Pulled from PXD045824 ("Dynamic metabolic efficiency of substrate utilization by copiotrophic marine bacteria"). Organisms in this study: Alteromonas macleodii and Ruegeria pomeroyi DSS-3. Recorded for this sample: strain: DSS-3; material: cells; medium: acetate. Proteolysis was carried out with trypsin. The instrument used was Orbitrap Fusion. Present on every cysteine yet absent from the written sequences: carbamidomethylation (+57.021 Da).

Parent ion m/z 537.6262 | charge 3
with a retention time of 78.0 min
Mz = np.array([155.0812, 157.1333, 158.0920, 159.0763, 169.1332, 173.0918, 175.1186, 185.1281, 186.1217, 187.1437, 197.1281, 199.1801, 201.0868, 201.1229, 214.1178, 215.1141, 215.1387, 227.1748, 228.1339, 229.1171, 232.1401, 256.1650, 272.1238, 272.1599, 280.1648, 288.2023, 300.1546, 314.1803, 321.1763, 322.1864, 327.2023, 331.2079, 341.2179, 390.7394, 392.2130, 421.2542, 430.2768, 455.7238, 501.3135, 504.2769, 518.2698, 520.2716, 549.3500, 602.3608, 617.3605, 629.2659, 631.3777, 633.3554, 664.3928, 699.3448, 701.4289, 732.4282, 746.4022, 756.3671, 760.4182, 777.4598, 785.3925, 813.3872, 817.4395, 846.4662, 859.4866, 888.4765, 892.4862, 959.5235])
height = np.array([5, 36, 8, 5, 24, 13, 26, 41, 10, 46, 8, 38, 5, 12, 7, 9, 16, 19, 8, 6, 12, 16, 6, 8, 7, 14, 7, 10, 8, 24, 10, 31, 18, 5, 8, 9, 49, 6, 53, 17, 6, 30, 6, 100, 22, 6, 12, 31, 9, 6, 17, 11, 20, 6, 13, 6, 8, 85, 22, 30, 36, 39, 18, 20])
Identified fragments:
175.12,y1 +R
232.14,y2 +G
331.21,y3 +V
430.28,y4 +V
501.31,y5 +A
602.36,y6 +T
701.43,y7 +V
185.13,b2 +LA
322.19,b3 +H
421.25,b4 +V
699.34,b6 +DY
756.37,b7 +G
813.39,b8 +G
455.72,b9^2 +P
158.09,y1-17
215.11,y2-17
314.18,y3-17
390.74,y8-18^2
518.27,b5-18
157.13,a2
785.39,a8
155.08,GP internal
169.13,PV-28 internal
173.09,TA internal
197.13,PV internal
201.12,VT internal
272.16,VTA internal
Peptide call: LAHVDYGGPVTAVVGR - 99%
Calculated monoisotopic mass: 1609.8576 Da
Mass error: -0.5 ppm
Share of listed intensity explained: 51%
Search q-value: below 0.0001
Taxon: Ruegeria pomeroyi
Residues whose order the peaks leave open: L1-A2, D5-Y6
Probably co-isolated: LAAAELSELR, charge 2, m/z 536.80; its peaks: b3 256.17, y2 288.20, b4 327.20, y4 504.28, y5 617.36, y6 746.40, y7 817.44, y8 888.48